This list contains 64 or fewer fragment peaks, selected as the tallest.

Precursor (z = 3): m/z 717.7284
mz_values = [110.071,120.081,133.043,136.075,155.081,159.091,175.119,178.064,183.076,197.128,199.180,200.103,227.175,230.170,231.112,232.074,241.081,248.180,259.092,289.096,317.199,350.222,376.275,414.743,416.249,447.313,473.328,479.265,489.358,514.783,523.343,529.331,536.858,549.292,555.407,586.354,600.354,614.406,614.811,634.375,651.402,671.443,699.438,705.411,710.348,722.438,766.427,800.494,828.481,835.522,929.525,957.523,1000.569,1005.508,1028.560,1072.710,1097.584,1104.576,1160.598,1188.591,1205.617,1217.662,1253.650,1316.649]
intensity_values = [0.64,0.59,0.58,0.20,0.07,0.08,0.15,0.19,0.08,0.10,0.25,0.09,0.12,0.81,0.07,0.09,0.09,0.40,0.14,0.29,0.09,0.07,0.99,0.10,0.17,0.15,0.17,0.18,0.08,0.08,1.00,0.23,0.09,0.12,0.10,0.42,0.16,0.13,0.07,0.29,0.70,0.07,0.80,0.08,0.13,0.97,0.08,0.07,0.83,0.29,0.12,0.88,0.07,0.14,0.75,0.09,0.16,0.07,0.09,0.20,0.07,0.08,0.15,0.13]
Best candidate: [+229.1629]-WLGLEEAC[+57.0215]QLAQFK[+229.1629]
Confidence in the match: 0.99
Formula: C93[13C]8H157N21[15N]2O26S
Matched intensity: 71%
Bond coverage: 13 of 13
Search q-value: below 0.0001
From protein: Bis(5'-nucleosyl)-tetraphosphatase [asymmetrical] (Nudt2, P56380)
Location: 116-129
Explained peaks:
  120.08 imm F
  133.04 imm C(cam)
  159.09 imm W
  200.10 internal AQ
  230.17 whole tag
  232.07 internal AC[+57.0215]
  241.08 internal EE-H2O
  259.09 internal EE
  289.10 internal C[+57.0215]Q
  376.28 y1
  416.25 b1
  523.34 y2
  529.33 b2
  586.35 b3
  634.38 y3-NH3
  651.40 y3
  671.44 a4
  699.44 b4
  705.41 y4-NH3
  722.44 y4
  828.48 b5
  835.52 y5
  929.53 a6
  957.52 b6
  1000.57 a7
  1028.56 b7
  1160.60 a8
  1188.59 b8
  1316.65 b9

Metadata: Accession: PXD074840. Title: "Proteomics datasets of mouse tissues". Sampled organism(s): Mus musculus. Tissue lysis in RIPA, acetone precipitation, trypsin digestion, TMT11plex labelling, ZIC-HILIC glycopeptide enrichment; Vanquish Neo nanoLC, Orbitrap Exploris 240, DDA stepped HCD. Sample details: strain: C57BL/6N; sex: male and female mixed in TMT set. The protease here was trypsin. For these measurements the instrument was Orbitrap Exploris 240 and fragmentation was done by HCD.